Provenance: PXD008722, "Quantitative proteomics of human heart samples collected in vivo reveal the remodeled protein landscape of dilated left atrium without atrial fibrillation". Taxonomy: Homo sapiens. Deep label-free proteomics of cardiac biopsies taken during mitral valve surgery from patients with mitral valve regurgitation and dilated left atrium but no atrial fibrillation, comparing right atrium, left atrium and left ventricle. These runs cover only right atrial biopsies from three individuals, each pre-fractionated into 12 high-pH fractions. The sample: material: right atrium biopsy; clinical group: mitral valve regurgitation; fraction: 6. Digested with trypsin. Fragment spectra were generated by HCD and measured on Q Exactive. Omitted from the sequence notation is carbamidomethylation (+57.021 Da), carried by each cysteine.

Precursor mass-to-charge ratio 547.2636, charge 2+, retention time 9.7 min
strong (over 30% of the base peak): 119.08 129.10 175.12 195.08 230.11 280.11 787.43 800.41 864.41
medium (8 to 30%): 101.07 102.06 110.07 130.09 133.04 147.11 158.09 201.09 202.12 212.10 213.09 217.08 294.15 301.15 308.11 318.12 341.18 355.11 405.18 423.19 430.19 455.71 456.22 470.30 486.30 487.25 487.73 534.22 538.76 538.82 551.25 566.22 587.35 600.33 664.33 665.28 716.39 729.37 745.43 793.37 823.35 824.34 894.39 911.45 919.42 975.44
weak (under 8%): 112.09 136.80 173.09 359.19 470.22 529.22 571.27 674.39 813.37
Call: TQAEIQEM(+15.99)K [secure]
Monoisotopic mass: 1092.5121 Da
Backbone bonds with an ion: 7 of 8
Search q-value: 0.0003
From protein: Syncoilin (SYNC, Q9H7C4)
Species: Homo sapiens
Precursor neutral mass: 1092.513 Da
Order taken from the database: T1-Q2
Peak assignments:
- 101.07: imm(Q)
- 102.06: imm(E)
- 129.10: y1-H2O+
- 130.09: y1-NH3+
- 147.11: y1+
- 202.12: a2+
- 212.10: b2-H2O+
- 213.09: b2-NH3+
- 230.11: b2+
- 294.15: y2+
- 301.15: b3+
- 359.19: y3-CH4SO+
- 405.18: y3-H2O+
- 423.19: y3+
- 430.19: b4+
- 487.25: y4-CH4SO+
- 487.73: y8-H2O++
- 534.22: y4-NH3+
- 551.25: y4+
- 600.33: y5-CH4SO+
- 664.33: y5+
- 729.37: y6-CH4SO+
- 793.37: y6+
- 800.41: y7-CH4SO+
- 864.41: y7+
- 975.44: y8-NH3+